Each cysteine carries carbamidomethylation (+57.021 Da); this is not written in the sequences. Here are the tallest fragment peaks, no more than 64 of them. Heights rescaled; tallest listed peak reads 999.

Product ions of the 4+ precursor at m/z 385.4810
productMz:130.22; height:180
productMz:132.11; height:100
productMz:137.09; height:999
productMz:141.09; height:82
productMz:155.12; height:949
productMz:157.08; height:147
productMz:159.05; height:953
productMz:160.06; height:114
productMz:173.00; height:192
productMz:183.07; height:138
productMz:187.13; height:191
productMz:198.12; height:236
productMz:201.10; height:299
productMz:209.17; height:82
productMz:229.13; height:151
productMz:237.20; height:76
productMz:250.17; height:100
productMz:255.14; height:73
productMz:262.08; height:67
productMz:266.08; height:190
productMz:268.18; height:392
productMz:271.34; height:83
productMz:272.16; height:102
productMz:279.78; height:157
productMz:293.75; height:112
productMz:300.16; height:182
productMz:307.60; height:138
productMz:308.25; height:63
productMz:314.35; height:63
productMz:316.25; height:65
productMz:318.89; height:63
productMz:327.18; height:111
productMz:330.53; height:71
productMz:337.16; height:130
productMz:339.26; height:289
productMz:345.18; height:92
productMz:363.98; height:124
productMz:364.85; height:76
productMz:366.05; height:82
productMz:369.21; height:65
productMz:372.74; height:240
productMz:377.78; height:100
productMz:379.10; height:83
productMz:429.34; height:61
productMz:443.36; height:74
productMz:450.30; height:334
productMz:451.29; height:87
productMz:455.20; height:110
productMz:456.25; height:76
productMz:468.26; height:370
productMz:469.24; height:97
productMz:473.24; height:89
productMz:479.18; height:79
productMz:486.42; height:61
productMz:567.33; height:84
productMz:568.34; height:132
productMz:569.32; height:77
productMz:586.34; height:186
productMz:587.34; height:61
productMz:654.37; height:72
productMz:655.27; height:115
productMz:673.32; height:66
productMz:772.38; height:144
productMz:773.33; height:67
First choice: K[+8.0142]AHQLWLSVEALK[+8.0142], 0.99
Mods: a heavy SILAC label on K1 and a heavy SILAC label on K13; Precursor mass error: -0.2 ppm; Intensity explained: 56%; Backbone bonds with an ion: 10 of 12; Neutral mass: 1537.895 Da; Stretches of unproven order: K1-H3
Assignments: 137.09 y1-H2O | 155.12 y1 | 159.05 imm W | 237.20 b4++ | 250.17 y2-H2O | 268.18 y2 | 293.75 b5++ | 327.18 b3-H2O | 339.26 y3 | 345.18 b3 | 377.78 b6-H2O++ | 443.36 b7++ | 450.30 y4-H2O | 455.20 b4-H2O | 468.26 y4 | 469.24 y4 M+1 | 473.24 b4 | 567.33 y5 | 568.34 b5-H2O | 586.34 b5 | 587.34 b5 M+1 | 654.37 y6 | 772.38 b6 | 773.33 b6 M+1

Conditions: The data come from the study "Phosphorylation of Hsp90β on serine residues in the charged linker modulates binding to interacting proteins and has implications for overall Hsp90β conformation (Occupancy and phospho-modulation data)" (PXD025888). The sample derives from Homo sapiens. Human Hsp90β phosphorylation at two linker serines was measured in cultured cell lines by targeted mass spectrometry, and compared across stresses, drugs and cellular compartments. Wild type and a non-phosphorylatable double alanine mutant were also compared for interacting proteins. Acquired on Orbitrap Fusion. Low-resolution MS/MS; allow 0.5 m/z on fragment masses.